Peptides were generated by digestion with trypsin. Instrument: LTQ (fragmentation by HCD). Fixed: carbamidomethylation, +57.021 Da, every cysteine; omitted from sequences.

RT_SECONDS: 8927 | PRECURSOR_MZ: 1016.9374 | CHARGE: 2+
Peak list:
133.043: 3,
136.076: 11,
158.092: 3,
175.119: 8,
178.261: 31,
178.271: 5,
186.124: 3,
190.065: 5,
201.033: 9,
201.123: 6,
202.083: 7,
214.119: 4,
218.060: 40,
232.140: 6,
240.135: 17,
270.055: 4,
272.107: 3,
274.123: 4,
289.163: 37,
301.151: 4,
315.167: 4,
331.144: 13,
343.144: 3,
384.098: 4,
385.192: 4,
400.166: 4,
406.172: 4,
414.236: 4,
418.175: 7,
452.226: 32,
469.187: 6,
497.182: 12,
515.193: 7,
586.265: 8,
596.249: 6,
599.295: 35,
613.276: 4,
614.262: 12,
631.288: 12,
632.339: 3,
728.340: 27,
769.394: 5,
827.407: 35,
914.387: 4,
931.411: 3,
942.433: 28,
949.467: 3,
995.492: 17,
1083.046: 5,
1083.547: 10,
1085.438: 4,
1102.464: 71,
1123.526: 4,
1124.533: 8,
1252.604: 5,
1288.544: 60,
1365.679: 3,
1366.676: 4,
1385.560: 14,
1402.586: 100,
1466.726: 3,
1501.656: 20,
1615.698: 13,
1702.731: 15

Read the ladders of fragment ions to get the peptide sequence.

The precursor has m/z 1016.9374 and charge 2+, which gives a neutral mass of 2031.860 Da.

y ladder, read from the C-terminal end, beginning with water plus a proton (19.018):
y1 175.119: +156.101 = R
y2 232.140: +57.021 = G
y3 289.163: +57.023 = G
y4 452.226: +163.063 = Y
y5 599.295: +147.069 = F
y6 728.340: +129.045 = E
y7 827.407: +99.067 = V
y8 942.433: +115.026 = D
y9 1102.464: +160.031 = C(+57.02)
y10 1288.544: +186.080 = W
y11 1402.586: +114.042 = N
y12 1501.656: +99.070 = V
y13 1615.698: +114.042 = N
y14 1702.731: +87.033 = S
Subtracting the last y ion from MH+: 330.14 = a gap (residues unknown)

The b series goes from the N-terminus, and its starting value is a proton (1.007):
b2 218.060: +217.053 = tentatively C(+57.02) + G, order unknown
b3 331.144: +113.084 = L/I
b4 418.175: +87.031 = S
b6 631.288: +213.113 = tentatively G + R, or N + V, order unknown
b8 931.411: +300.123 = tentatively H + Y, or N + W, order unknown

What the steps support is [217.053]LSNVNWCDVEFYGGR; they leave the rest open. L = Leu or Ile.

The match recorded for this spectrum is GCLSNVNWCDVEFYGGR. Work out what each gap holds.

Gap 217.053 -> GC(cam) (217.052)
The whole peptide comes to 2031.857 Da, against 2031.860 measured.

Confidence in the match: 0.99
Fragment assignments: 133.043 -> Imm-C(cam), 136.076 -> Imm-Y, 158.092 -> y1-NH3, 175.119 -> y1, 186.124 -> internal NV-CO, 190.065 -> a2, 201.123 -> internal LS, 202.083 -> internal SN, 214.119 -> internal NV, 218.060 -> b2, 232.140 -> y2, 274.123 -> internal CL, 289.163 -> y3, 301.151 -> internal SNV, 315.167 -> internal LSN, 331.144 -> b3, 400.166 -> b4-H2O, 414.236 -> internal LSNV, 418.175 -> b4, 452.226 -> y4, 515.193 -> b5-NH3, 599.295 -> y5, 613.276 -> b6-H2O, 614.262 -> b6-NH3, 631.288 -> b6, 728.340 -> y6, 827.407 -> y7, 914.387 -> b8-NH3, 931.411 -> b8, 942.433 -> y8, 1085.438 -> y9-NH3, 1102.464 -> y9, 1288.544 -> y10, 1385.560 -> y11-NH3, 1402.586 -> y11, 1501.656 -> y12, 1615.698 -> y13, 1702.731 -> y14
Likely interfering peptide: GIYPEGMHTTIANALNTDPGISATTATLQEPEHGLSEAR [z=4] - 632.339 -> y6, 769.394 -> y7, 995.492 -> y9, 1124.533 -> y10, 1365.679 -> y12, 1466.726 -> y13